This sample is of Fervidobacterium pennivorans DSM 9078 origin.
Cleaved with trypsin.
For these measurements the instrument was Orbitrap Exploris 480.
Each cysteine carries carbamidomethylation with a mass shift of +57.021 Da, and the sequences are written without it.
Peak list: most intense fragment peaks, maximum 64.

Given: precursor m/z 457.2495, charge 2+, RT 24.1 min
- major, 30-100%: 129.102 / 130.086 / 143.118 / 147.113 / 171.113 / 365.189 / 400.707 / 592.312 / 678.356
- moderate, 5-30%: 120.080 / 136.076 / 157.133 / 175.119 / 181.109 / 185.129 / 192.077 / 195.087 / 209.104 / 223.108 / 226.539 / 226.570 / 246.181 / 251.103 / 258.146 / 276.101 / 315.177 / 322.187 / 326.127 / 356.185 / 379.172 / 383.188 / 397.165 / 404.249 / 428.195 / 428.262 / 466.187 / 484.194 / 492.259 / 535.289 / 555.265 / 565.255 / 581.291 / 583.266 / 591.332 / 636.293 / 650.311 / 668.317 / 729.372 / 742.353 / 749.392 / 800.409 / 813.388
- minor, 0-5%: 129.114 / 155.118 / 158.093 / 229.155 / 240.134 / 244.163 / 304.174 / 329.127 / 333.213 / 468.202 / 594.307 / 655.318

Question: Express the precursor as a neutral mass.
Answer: 912.484 Da = 2 × (m/z − 1.00728).

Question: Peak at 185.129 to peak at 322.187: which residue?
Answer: Gap of 137.058 observed, consistent with residue mass 137.059 for histidine (H).

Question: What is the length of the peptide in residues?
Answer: The peptide is 9 residues long.

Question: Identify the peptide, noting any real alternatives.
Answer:
* IAHGMASVK [secure, 99%]

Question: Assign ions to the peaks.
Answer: {"147.113": "y1+", "246.181": "y2+", "333.213": "y3+", "404.249": "y4+", "535.289": "y5+", "592.312": "y6+", "729.372": "y7+", "365.189": "y7++", "800.409": "y8+", "400.707": "y8++", "185.129": "b2+", "322.187": "b3+", "581.291": "b6+", "668.317": "b7+", "129.102": "y1-H2O+", "130.086": "y1-NH3+", "229.155": "y2-NH3+", "356.185": "y7-H2O++", "304.174": "b3-H2O+", "650.311": "b7-H2O+", "157.133": "a2+", "181.109": "int. AH-CO", "195.087": "int. HG", "209.104": "int. AH", "240.134": "int. ASV-H2O", "258.146": "int. ASV", "326.127": "int. HGM", "397.165": "int. AHGM"}

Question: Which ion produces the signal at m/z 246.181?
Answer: Assignment for m/z 246.181: y2+, i.e. the last 2 residues (VK), charge 1+.

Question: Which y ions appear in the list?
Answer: y1, y2, y3, y4, y5, y6, y7 and y8.